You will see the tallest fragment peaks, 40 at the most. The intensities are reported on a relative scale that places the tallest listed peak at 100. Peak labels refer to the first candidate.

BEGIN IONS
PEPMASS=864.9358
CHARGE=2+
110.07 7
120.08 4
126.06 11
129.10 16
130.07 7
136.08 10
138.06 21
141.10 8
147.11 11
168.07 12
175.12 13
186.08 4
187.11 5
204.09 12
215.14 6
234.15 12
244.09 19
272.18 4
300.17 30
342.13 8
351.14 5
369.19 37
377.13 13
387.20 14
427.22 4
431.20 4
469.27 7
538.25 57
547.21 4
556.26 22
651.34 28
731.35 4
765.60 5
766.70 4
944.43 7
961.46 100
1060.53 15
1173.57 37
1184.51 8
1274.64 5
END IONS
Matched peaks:
147.11 y1 +K
234.15 y2 +S
961.46 y8
1060.53 y9 +V
342.13 b3 +(pyro)-QET
556.26 b5 +LT
129.10 y1-H2O
944.43 y8-NH3
538.25 b5-H2O
651.34 b6-H2O
215.14 int TL
Likeliest peptide: (pyro)-QETLTLVPSREEESK (confidence 99%)
Modified residues: cyclisation to pyroglutamate on the N-terminus | Molecular formula: C73H121N19O29 | Calculated mass: 1727.8578 Da | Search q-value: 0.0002 | Observed mass: 1727.857 Da | Residues the ladder does not order: Q1-T3, L4-T5, P8-E13

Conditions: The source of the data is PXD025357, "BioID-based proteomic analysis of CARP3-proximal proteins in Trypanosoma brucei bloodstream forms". The sample derives from Trypanosoma brucei. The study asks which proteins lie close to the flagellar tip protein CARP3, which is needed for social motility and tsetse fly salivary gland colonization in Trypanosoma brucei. Experimental condition: material: cells; time: bloodstream form. Peptides were generated by digestion with trypsin. These spectra were measured on Q Exactive. Fragments with a clear isotope pattern were recalculated as singly charged ions.